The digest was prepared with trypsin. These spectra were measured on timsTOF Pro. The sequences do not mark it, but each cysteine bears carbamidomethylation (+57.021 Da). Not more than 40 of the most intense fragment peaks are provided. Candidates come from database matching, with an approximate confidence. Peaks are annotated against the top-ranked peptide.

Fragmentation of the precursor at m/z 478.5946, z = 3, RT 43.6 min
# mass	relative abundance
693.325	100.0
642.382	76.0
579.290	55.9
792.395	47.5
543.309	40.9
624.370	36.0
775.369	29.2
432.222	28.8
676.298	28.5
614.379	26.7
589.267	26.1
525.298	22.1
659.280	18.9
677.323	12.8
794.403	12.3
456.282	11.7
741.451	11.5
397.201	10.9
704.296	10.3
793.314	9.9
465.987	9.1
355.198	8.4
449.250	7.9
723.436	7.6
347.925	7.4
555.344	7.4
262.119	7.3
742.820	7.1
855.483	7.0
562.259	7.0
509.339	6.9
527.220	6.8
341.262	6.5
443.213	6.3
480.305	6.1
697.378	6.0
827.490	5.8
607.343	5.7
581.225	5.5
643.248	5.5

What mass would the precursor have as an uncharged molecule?
It comes to 1432.762 Da, via (m/z − 1.00728) × 3.

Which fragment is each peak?
432.22 is y3 +QER; 579.29 is y4 +F; 693.33 is y5 +N; 792.40 is y6 +V; 456.28 is b4; 543.31 is b5 +S; 642.38 is b6 +V; 741.45 is b7 +V; 855.48 is b8 +N; 562.26 is y4-NH3; 676.30 is y5-NH3; 775.37 is y6-NH3; 525.30 is b5-H2O; 624.37 is b6-H2O; 723.44 is b7-H2O; 262.12 is int. NF

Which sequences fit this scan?
KLVDSVVNFQER
Probability correct: 99%
Other contenders: none close

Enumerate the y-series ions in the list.
y3, y4, y5 and y6.

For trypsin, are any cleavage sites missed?
It contains 1, located after K1.